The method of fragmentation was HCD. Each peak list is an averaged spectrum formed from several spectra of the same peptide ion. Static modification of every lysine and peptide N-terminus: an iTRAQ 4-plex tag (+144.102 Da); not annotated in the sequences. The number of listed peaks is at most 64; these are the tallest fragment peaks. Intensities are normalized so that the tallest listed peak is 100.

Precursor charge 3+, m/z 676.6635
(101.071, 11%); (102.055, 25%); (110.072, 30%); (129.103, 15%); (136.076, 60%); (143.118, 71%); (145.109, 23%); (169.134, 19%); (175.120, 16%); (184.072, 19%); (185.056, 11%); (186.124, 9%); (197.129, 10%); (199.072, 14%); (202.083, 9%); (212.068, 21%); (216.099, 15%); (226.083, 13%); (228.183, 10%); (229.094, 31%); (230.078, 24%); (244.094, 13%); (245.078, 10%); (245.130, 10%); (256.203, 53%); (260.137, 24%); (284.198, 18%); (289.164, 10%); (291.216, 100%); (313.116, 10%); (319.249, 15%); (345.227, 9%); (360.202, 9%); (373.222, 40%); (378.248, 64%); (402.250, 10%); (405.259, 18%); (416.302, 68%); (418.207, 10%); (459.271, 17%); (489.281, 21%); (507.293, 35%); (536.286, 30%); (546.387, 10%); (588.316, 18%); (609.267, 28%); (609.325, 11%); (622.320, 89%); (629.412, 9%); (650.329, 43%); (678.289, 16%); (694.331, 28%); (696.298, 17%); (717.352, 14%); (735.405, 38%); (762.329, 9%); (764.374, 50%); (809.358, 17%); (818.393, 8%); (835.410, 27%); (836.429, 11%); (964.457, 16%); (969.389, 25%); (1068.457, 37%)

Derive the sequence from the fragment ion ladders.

The precursor sits at m/z 676.6635 with charge 3+, so the neutral mass is 2026.969 Da.

Starting from water plus a proton (19.018), the y series reads from the C-terminus:
y1 291.216: +272.198 = K(+144.10)
y2 378.248: +87.032 = S
y3 507.293: +129.045 = E
y4 622.320: +115.027 = D
y5 735.405: +113.085 = L/I
How far from the last y ion to MH+? 1292.57 = a gap, left open

Start at 1.007 (a proton) and follow the b series from the N-terminus:
b1 260.137: +259.130 = D with the terminal +144.10
b2 373.222: +113.085 = L/I
b3 536.286: +163.064 = Y
b4 650.329: +114.043 = N
b5 764.374: +114.045 = N
b6 835.410: +71.036 = A
b7 964.457: +129.047 = E

b 964.457 plus y 735.405 differs from the neutral mass plus two protons by 329.12 = a gap, left open

What the steps support is DLYNNAE[329.12]LDESK; they leave the rest open. Any L could be I.

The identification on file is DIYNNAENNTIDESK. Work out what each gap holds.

- NNT: calculated 329.134, observed 329.12
The peptide's calculated mass is 2026.969 Da.

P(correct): 0.99
Peaks accounted for:
* 291.22 = y1
* 378.25 = y2
* 507.29 = y3
* 622.32 = y4
* 735.41 = y5
* 260.14 = b1
* 373.22 = b2
* 536.29 = b3
* 650.33 = b4
* 764.37 = b5
* 835.41 = b6
* 964.46 = b7
* 489.28 = y3-H2O
* 345.23 = a2
* 216.10 = int. NT
* 226.08 = int. EN-H2O
* 229.09 = int. NN
* 244.09 = int. EN
* 245.08 = int. DE
* 102.06 = imm. E
* 136.08 = imm. Y
* 145.11 = intact tag